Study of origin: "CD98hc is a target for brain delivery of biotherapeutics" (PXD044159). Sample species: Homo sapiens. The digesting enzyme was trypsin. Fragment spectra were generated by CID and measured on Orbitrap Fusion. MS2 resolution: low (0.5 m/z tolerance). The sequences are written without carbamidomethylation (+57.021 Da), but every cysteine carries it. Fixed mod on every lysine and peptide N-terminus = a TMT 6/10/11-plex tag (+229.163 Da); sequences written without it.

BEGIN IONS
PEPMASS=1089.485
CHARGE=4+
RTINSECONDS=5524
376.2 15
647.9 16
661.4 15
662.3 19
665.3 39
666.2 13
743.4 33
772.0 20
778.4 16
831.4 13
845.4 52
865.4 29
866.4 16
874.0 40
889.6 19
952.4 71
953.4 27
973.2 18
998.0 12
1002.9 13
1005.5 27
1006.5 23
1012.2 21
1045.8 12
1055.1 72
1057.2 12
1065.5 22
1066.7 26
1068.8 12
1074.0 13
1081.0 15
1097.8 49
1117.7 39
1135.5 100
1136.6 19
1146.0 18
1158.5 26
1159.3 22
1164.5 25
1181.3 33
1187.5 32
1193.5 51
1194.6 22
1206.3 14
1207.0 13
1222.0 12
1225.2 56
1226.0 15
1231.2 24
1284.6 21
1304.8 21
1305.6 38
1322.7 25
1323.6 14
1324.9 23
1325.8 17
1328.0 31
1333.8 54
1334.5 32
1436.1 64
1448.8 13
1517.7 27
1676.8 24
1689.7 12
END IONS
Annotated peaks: 376.2 = y1+; 662.3 = b9++ or y10++; 665.3 = y3+; 666.2 = y3+ M+1; 743.4 = b10++; 772.0 = b11++; 778.4 = y4+; 845.4 = b12++; 865.4 = y5+; 866.4 = y5+ M+1; 874.0 = b13++; 889.6 = y22+++; 952.4 = y6+; 953.4 = y6+ M+1; 973.2 = b15++; 998.0 = y15++; 1005.5 = b6+; 1055.1 = b25+++; 1065.5 = y7+; 1074.0 = b26+++; 1097.8 = y17++ or b27+++; 1117.7 = y28+++; 1136.6 = y8+; 1146.0 = b18++; 1181.3 = b19++; 1193.5 = y9+; 1194.6 = y9+ M+1; 1206.3 = y19++; 1322.7 = y10+; 1323.6 = y10+ M+1; 1333.8 = y22++; 1436.1 = y24++; 1448.8 = b23++; 1689.7 = b12+
Leading candidate: RCDLCAPGYYGFGPTGCQACQCSHEGALSSLCEK (prob. 0.99)
Modified residues: only the fixed ones; Formula: C175[13C]8H282N50[15N]2O59S6; Theoretical neutral mass: 4353.9198 Da; Share of listed intensity explained: 58%; Cleavages seen: 18 of 33; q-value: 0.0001; Organism: Homo sapiens; Neutral mass: 4353.911 Da; Order not shown by the fragments: R1-A6, P7-Y10, P14-T15, G16-Q18, C20-S23, C32-E33